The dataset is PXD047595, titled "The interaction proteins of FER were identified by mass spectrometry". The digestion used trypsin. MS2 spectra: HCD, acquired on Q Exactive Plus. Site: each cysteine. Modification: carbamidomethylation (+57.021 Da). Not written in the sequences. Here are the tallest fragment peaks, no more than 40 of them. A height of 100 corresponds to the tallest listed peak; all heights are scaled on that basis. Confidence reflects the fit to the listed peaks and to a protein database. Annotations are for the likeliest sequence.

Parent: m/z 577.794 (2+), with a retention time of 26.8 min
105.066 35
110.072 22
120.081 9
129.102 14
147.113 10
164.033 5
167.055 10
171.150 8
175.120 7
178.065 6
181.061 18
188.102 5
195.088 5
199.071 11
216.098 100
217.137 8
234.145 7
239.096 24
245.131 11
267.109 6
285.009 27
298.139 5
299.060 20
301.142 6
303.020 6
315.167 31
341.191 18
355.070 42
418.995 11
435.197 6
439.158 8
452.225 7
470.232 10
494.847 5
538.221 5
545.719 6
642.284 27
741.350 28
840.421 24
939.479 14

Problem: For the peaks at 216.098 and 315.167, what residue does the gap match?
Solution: With a residue mass of 99.068, valine (V) matches the gap of 99.069.

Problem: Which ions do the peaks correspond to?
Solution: 147.113 y1 +K, 341.191 y3 +HG, 470.232 y4 +E, 642.284 y6 +GD, 741.350 y7 +V, 840.421 y8 +V, 939.479 y9 +V, 216.098 b2 +SQ, 315.167 b3 +V, 129.102 y1-H2O, 452.225 y4-H2O, 199.071 b2-NH3, 298.139 b3-NH3, 188.102 a2, 195.088 internal HG, 267.109 internal EH, 439.158 internal GDEH, 110.072 imm(H)

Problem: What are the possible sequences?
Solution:
#1 SQVVVGDEHGK	near certain, 99%

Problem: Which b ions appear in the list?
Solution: b2 and b3.

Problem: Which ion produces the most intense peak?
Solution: Assignment for m/z 216.098: b2, i.e. the first 2 residues (SQ), charge 1+.

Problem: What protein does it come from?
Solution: Thiohydroximate-O-sulfate sulfur/sulfate-lyase (nitrile-forming) NSP1 (NSP1, Q9SDM9), residues 47 to 57; it is shared, with other genes numbering 3.